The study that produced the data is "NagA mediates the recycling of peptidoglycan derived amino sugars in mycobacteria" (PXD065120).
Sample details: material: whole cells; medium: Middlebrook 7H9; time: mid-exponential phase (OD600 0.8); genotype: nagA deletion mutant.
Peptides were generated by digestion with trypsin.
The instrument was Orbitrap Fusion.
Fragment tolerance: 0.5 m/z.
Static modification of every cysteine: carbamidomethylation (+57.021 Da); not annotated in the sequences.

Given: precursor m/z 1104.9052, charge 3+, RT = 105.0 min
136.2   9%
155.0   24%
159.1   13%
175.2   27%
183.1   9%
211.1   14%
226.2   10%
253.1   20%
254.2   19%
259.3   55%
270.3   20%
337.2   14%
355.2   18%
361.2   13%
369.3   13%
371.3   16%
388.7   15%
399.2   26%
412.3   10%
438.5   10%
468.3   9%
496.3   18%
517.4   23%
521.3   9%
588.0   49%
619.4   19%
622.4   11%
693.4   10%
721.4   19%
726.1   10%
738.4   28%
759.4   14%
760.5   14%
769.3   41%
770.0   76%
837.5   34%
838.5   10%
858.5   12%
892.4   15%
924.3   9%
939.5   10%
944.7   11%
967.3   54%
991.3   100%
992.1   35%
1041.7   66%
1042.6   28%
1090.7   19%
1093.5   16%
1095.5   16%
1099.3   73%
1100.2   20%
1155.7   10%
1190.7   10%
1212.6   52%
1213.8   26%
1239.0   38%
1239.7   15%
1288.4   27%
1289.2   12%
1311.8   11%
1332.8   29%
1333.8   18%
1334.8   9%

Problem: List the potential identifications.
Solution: LREPLEVPGLLDVQTDSFEWLVGSDRWR [secure]

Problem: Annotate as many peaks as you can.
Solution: y1 (175.2); y2 (361.2); y3 (517.4); y3^2 (259.3); y6^2 (388.7); y7^2 (438.5); y9^2 (588.0); y11^2 (726.1); y16^2 (991.3); y21^2 (1239.0); y22^2 (1288.4); b2 (270.3); b3 (399.2); b6 (738.4); b7 (837.5); b12 (1332.8); y6-17 (759.4); y7-17 (858.5); b6-17 (721.4); a3 (371.3); b4 or b9^2 (496.3); precursor-18^3 (1099.3); imm(W) (159.1); b7 isotope (838.5); b12 isotope (1333.8)

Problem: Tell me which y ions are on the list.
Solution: y1, y2, y3, y6, y7, y9, y11, y16, y21 and y22.

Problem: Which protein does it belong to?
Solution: DNA-directed RNA polymerase subunit beta (rpoB, P60281), residues 35 to 62.

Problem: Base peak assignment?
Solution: That's y16^2 at m/z 991.3, in other words the last 16 residues (VQTDSFEWLVGSDRWR), charge 2+.

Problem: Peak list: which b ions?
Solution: b2, b3, b6, b7 and b12.